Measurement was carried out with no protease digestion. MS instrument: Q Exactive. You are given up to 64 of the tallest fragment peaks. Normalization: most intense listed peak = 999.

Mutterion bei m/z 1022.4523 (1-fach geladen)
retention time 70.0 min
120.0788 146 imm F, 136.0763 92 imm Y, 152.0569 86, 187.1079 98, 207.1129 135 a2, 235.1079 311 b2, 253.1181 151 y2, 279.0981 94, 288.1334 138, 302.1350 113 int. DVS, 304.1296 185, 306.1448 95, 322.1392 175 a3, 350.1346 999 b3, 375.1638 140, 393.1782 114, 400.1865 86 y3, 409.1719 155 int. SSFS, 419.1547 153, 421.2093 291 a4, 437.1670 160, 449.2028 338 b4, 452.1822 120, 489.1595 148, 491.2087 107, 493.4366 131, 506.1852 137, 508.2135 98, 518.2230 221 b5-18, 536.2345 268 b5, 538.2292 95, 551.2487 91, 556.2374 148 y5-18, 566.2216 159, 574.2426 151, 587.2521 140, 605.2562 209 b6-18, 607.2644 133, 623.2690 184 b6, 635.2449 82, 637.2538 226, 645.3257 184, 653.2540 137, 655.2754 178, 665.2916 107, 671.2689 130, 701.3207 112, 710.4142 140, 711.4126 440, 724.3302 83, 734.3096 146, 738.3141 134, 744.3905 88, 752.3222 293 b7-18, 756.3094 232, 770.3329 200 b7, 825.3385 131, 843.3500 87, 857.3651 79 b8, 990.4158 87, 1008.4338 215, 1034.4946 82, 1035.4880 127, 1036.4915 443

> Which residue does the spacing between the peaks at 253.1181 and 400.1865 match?
The separation is 147.0684, consistent with phenylalanine (F) at residue mass 147.0684.

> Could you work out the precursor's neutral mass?
Applying (m/z − 1.00728) × 1 yields 1021.445 Da.

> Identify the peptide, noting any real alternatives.
1) AYDVSSFSF (very strong, 99%)

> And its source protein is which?
Synaptobrevin homolog YKT6 (YKT6, O15498), residues 22 to 30.

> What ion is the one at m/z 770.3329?
m/z 770.3329 = b7; the first 7 residues (AYDVSSF), charge 1+.

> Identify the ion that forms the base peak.
It is b3 at m/z 350.1346: the first 3 residues (AYD), charge 1+.

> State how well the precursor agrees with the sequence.
Theoretical m/z = 1022.4466, thus error = +5.6 ppm.